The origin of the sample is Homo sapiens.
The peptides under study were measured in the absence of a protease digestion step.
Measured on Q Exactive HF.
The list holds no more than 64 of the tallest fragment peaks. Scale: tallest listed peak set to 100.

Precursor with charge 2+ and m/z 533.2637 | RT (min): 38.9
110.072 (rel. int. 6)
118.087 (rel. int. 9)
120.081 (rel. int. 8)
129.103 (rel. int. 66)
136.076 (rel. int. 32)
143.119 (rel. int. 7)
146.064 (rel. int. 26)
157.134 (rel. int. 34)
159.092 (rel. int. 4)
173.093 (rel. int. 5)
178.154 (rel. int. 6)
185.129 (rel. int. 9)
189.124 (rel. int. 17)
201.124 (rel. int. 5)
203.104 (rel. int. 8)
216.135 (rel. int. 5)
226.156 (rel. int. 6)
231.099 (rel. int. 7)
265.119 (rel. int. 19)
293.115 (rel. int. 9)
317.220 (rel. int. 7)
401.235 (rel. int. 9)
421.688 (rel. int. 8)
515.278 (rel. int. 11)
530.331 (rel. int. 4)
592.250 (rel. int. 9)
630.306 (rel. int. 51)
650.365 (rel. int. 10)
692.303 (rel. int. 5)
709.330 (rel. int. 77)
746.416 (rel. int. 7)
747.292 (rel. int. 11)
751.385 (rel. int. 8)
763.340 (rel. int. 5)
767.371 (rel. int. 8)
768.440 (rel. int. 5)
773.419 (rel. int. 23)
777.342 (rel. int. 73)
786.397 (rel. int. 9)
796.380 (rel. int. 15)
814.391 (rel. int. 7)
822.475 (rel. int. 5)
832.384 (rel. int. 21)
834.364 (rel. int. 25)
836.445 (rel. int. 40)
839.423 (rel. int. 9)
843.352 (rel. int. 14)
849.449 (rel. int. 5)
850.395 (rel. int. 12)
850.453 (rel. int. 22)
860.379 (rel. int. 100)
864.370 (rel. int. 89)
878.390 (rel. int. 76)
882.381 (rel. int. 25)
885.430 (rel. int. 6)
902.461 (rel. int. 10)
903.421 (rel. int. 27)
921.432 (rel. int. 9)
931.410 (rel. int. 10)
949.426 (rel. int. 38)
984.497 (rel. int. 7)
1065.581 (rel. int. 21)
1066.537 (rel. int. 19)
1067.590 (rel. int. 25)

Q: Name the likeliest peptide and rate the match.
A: YENENVKGL [firm, 98%]

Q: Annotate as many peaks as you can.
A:
imm Y: 136.08
y2: 189.12
a2: 265.12
b2: 293.12
y3: 317.22
y5: 530.33
y7: 773.42
b7-NH3: 860.38
y8-NH3: 885.43
y8: 902.46